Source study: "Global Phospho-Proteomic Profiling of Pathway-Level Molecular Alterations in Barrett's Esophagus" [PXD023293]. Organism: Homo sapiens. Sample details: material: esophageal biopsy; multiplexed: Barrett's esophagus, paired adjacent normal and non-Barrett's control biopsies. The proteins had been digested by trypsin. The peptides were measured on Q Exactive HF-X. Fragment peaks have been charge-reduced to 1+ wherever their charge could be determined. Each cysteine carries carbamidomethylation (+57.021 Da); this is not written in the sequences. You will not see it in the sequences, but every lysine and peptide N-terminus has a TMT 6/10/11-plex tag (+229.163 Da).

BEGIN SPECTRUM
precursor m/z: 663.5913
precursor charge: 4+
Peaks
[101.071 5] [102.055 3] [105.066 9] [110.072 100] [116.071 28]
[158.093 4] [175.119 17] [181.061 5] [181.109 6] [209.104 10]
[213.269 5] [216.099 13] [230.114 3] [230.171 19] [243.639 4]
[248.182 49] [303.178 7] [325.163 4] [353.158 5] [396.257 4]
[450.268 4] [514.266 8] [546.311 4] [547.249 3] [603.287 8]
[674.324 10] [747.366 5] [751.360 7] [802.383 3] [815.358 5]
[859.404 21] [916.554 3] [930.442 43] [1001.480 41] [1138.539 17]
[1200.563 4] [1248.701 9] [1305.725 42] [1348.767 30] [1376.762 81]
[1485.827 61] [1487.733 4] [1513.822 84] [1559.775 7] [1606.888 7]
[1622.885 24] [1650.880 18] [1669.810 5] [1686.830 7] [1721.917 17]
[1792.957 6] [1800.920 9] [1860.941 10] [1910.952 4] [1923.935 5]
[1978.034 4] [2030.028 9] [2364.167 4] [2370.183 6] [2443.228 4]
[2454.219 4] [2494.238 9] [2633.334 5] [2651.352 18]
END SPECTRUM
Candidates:
1. EAEKFGQGAHHAAGQAGNEAGR: 0.99
Chemical formula: C106[13C]8H177N35[15N]2O36
Precursor error: -0.2 ppm
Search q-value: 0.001
From protein: Suprabasin (SBSN, Q6UWP8)
Neutral mass: 2650.336 Da
Residues the ladder does not order: E1-K4, F5-Q7, G17-E19, A20-G21
Ions assigned: imm(Q) (101.071), imm(E) (102.055), imm(H) (110.072), y_1-NH3 (158.093), y_1 (175.119), internal-AH-CO (181.109), internal-AH (209.104), cleaved tag (230.171), y_3 (303.178), b_4-NH3++ (450.268), y_6 (603.287), y_7 (674.324), y_8 (802.383), y_9 (859.404), b_4 (916.554), y_10 (930.442), y_11 (1001.480), y_12 (1138.539), b_7 (1248.701), b_8 (1305.725), a_9 (1348.767), b_9 (1376.762), a_10 (1485.827), b_10 (1513.822), a_11 (1622.885), b_11 (1650.880), b_12 (1721.917), b_13 (1792.957), b_15 (1978.034), prec (2651.352)